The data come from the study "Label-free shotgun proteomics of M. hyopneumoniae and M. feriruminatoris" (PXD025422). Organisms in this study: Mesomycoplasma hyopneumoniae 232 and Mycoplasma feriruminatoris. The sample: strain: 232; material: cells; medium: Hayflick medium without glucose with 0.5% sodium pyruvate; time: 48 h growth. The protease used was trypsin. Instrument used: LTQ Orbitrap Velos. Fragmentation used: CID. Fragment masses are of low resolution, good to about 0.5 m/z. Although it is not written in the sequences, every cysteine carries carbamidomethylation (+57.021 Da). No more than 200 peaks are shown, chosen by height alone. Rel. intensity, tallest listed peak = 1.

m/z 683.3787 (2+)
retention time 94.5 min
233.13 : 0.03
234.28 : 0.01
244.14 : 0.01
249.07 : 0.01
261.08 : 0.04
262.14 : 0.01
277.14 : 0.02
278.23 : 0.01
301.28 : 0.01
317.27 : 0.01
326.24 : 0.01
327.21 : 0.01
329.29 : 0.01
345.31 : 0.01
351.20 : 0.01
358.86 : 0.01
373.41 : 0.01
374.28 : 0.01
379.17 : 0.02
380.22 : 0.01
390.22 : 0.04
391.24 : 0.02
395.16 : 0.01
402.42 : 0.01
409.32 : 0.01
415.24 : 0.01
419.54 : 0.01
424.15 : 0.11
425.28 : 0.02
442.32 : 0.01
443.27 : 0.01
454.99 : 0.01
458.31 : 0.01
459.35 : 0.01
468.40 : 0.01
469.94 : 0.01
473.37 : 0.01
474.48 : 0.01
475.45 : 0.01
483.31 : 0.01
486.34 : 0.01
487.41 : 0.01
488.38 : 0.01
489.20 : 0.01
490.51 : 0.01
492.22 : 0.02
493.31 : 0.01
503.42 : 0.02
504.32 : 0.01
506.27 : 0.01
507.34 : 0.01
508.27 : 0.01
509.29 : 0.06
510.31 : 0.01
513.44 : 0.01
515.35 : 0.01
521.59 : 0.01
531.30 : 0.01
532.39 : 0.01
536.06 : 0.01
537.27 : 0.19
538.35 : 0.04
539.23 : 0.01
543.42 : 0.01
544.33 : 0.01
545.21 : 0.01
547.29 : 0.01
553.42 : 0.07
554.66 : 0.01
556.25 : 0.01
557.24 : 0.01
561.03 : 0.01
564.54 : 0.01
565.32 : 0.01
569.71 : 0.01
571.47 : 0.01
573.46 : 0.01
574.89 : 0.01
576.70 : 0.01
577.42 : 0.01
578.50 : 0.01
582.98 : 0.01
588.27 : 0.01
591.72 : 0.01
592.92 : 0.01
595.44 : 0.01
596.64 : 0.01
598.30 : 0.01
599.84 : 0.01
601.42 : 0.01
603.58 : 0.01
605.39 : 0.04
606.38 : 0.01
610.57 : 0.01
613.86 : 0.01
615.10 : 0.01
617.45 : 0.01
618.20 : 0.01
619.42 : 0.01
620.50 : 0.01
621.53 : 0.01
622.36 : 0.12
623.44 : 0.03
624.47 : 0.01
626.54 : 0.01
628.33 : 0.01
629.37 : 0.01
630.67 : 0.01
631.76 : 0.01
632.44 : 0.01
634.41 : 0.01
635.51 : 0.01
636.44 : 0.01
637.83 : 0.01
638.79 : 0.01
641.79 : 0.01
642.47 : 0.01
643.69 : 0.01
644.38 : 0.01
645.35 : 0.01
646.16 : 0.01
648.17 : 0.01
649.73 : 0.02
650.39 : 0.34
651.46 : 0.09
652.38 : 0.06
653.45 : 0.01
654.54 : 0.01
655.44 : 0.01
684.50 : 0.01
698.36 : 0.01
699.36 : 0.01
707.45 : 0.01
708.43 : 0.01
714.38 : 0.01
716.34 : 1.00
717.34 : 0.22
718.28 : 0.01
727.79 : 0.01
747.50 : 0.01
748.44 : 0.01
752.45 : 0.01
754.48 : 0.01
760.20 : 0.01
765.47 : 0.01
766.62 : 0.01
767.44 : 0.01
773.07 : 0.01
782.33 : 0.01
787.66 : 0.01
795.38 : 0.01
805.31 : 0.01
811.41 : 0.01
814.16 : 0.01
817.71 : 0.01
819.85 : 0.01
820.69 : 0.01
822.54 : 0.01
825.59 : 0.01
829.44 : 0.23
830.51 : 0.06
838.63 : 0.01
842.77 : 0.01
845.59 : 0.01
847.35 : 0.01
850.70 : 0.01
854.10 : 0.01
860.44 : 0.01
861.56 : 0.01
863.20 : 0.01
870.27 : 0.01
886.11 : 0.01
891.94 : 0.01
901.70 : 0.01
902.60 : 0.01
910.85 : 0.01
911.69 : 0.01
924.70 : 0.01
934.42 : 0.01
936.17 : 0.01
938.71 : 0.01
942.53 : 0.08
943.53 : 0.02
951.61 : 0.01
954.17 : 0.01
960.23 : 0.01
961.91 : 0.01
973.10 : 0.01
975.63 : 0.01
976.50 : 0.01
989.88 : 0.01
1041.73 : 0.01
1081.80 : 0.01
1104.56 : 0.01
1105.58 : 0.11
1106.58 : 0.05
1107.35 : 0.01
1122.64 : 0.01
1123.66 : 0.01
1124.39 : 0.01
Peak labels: a2 233.13; b2 261.08; b3 424.15; b3+i 425.28; a4 509.29; b4 537.27; b4+i 538.35; y9²⁺ 553.42; a5 622.36; b5 650.39; b5+i 651.46; y6 716.34; y6+i 717.34; y7 829.44; y7+i 830.51; y8 942.53; y8+i 943.53; y9 1105.58; y9+i 1106.58
Best hit: FIYLLPLDM[Oxidation]PK
Match probability: 99%
Alternatives: none close
Intensity explained: 75%; Organism: Mesomycoplasma hyopneumoniae; Measured neutral mass: 1364.743 Da; Stretches of unproven order: F1-I2, P6-K11